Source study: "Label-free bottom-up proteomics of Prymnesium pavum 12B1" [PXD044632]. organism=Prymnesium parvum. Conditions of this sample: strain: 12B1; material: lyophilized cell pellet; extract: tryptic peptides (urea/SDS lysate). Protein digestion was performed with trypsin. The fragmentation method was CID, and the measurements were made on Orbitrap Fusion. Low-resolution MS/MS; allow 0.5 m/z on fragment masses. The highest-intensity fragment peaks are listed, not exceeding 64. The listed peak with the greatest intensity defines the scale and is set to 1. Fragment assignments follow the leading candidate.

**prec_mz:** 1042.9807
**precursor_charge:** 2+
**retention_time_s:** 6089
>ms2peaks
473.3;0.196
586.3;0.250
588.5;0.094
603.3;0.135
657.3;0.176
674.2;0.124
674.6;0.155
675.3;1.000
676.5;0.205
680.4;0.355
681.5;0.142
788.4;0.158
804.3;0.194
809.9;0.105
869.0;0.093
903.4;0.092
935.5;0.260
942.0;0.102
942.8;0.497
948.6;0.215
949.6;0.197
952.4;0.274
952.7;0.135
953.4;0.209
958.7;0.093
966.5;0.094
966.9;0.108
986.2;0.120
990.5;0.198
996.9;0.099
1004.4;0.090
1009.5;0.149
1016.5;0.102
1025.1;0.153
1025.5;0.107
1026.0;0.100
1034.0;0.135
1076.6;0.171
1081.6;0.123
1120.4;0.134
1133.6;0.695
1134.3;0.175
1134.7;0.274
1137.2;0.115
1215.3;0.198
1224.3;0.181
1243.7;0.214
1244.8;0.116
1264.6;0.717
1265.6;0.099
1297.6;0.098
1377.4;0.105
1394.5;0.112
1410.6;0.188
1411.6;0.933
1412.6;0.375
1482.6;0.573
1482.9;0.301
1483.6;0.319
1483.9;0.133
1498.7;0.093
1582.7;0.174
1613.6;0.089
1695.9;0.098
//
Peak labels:
| m/z | ion |
|---|---|
| 473.3 | y4 |
| 588.5 | y5 |
| 675.3 | y6 |
| 788.4 | y7 |
| 948.6 | y8 |
| 1076.6 | y9 |
| 1133.6 | y10 |
| 1264.6 | y11 |
| 1411.6 | y12 |
| 1482.6 | y13 |
| 1695.9 | y15 |
| 986.2 | y17++ |
| 603.3 | b6 |
| 674.2 | b7 |
| 952.4 | b9 |
| 1009.5 | b10 |
| 1297.6 | b12 |
| 1410.6 | b13 |
| 586.3 | b6-NH3 |
| 657.3 | b7-NH3 |
| 804.3 | b8-NH3 |
| 1120.4 | b11-NH3 |
| 1034.0 | precursor-H2O++ |
| 676.5 | y6 isotope |
| 1265.6 | y11 isotope |
| 1412.6 | y12 isotope |
Sequence: GGFQNVAFMGQC[+57.0215]ISDANLR
Reliability: high
Also possible: none in contention
Calculated monoisotopic mass: 2083.9568 Da | Error: -4.8 ppm | Bond coverage: 12 of 18 | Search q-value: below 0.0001 | From protein: Glycosyl transferase family 1 domain-containing protein (AB1Y20_022322, A0AB34JJ74) | Precursor neutral mass: 2083.947 Da | Stretches of unproven order: F3-Q4, N5-V6, A16-R19